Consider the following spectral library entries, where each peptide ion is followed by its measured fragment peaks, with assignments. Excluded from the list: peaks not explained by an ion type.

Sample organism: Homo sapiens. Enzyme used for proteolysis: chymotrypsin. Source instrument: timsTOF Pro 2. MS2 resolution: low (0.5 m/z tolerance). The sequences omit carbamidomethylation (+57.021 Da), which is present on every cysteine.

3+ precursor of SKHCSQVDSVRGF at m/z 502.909
364.7 ... 83 <b6++>;
414.2 ... 235 <b7++>;
478.3 ... 82 <y4>;
497.3 ... 342 <precursor-H2O+++>;
513.2 ... 83 <b4>;
565.3 ... 423 <y5>;
566.3 ... 92 <y5 13C>;
600.3 ... 58 <b5>;
680.4 ... 999 <y6>;
681.4 ... 299 <y6 13C>;
710.3 ... 85 <y12++ or b6-H2O>;
728.3 ... 239 <b6>;
779.4 ... 256 <y7>;
780.4 ... 78 <y7 13C>;
994.5 ... 32 <y9>
Reliability: 99%

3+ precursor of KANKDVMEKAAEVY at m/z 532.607
328.7 ... 84 <b6++>;
442.3 ... 83 <b4>;
522.8 ... 152 <b9++>;
549.3 ... 134 <b10-H2O++>;
557.3 ... 89 <b5>;
593.8 ... 198 <b11++>;
656.4 ... 152 <b6>;
657.4 ... 71 <b6 13C>;
658.4 ... 999 <b12++>;
707.9 ... 919 <b13++>;
787.4 ... 92 <b7>;
916.5 ... 156 <b8>
Reliability: 99%